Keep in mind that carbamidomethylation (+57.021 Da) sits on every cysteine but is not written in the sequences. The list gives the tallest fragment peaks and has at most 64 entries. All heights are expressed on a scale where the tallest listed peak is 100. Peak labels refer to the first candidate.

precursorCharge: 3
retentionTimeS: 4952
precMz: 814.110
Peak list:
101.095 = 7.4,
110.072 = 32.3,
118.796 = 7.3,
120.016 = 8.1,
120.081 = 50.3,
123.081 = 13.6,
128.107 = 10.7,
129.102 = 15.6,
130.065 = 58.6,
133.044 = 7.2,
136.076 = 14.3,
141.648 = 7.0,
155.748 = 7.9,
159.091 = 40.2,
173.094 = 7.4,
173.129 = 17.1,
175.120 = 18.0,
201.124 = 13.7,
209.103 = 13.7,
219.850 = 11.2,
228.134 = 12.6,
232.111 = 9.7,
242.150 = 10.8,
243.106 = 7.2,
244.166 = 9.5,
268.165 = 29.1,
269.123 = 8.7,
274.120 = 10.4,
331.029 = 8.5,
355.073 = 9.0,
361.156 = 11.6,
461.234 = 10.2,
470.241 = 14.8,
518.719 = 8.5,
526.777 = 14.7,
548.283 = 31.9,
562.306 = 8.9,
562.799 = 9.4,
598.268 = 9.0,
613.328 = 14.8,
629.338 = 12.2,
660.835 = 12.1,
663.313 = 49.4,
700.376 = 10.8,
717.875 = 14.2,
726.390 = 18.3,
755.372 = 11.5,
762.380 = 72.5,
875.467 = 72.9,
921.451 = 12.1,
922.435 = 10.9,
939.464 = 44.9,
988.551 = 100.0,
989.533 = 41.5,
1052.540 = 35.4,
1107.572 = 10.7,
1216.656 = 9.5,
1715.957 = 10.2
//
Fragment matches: 175.120 y1 +R; 548.283 y4 +EIM; 663.313 y5 +D; 762.380 y6 +V; 875.467 y7 +L; 988.551 y8 +L; 242.150 b2 +QL; 939.464 b8; 470.241 b8²⁺; 1052.540 b9 +I; 526.777 b9²⁺; 562.306 b10²⁺ +A; 726.390 b13²⁺ +TNI; 921.451 b8-H2O; 922.435 b8-NH3; 461.234 b8-H2O²⁺; 660.835 b12-H2O²⁺; 717.875 b13-NH3²⁺; 173.094 internal-AT; 173.129 internal-TV-CO; 201.124 internal-TV; 228.134 internal-NI; 361.156 internal-CTV; 110.072 Imm-H; 133.044 Imm-C(cam)
Assignment: QLLHSCTVIATNILLVDEIMR as its M+1 isotope (90%)
Molecular formula: C106H183N29O32S2
Calculated monoisotopic mass: 2438.3025 Da
Matched intensity: 56%
Cleavages seen: 10 of 20
Residues the ladder does not order: Q1-L2, L3-V8, T11-I13, E18-M20

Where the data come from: Origin (species): Homo sapiens. Recorded for this sample: tag: FLAG. The proteins underwent trypsin digestion. The data were collected using HCD fragmentation.